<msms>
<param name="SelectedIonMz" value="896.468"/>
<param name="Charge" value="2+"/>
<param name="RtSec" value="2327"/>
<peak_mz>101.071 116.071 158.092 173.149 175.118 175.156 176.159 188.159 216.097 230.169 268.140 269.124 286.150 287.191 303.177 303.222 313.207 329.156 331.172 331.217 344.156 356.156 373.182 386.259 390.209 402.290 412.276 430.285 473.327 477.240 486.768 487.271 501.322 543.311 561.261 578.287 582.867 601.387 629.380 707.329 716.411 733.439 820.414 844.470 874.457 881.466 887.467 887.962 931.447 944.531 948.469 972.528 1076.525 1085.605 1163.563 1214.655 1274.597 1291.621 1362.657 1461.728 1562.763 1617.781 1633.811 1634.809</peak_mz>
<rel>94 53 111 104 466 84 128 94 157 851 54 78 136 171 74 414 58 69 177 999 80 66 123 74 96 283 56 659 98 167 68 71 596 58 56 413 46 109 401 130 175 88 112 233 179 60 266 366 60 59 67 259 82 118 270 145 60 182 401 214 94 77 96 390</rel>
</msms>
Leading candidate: [+229.1629]-TVAQSQQLETSSQR
Probability: 99%
Modifications: a TMT 6/10/11-plex tag on the N-terminus | Formula: C70[13C]4H127N22[15N]O28 | Calculated mass: 1790.9325 Da | Share of listed intensity explained: 80% | Cleavages seen: 13 of 13 | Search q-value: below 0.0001 | Source protein: Replication factor C subunit 3 (Rfc3, Q8R323) | Protein positions: 114-127 | Taxon: Mus musculus | Residues whose order the peaks leave open: none
Ion assignments: 331.217 (b1), 230.169 (tag ion), 430.285 (b2), 501.322 (b3), 175.118 (y1), 303.222 (a1), 578.287 (y5), 629.380 (b4), 1362.657 (y12), 887.962 (prec-NH3^2), 402.290 (a2), 1163.563 (y10), 887.467 (prec-H2O^2), 972.528 (b7), 844.470 (b6), 1461.728 (y13), 1291.621 (y11), 716.411 (b5), 477.240 (y4), 216.097 (int(QS)), 1214.655 (b9), 286.150 (y2-NH3), 707.329 (y6), 373.182 (y3-NH3), 1085.605 (b8), 820.414 (y7), 158.092 (y1-NH3), 601.387 (a4), 473.327 (a3), 390.209 (y3), 101.071 (Q immonium), 1076.525 (y9), 344.156 (int(QSQ)), 303.177 (y2), 948.469 (y8), 931.447 (y8-NH3), 1274.597 (y11-NH3), 944.531 (a7), 412.276 (b2-H2O), 561.261 (y5-NH3)

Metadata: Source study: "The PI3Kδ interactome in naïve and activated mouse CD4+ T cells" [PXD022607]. Species of origin: Mus musculus. Digest: trypsin. Fragmentation was carried out by HCD, with Q Exactive Plus as the instrument.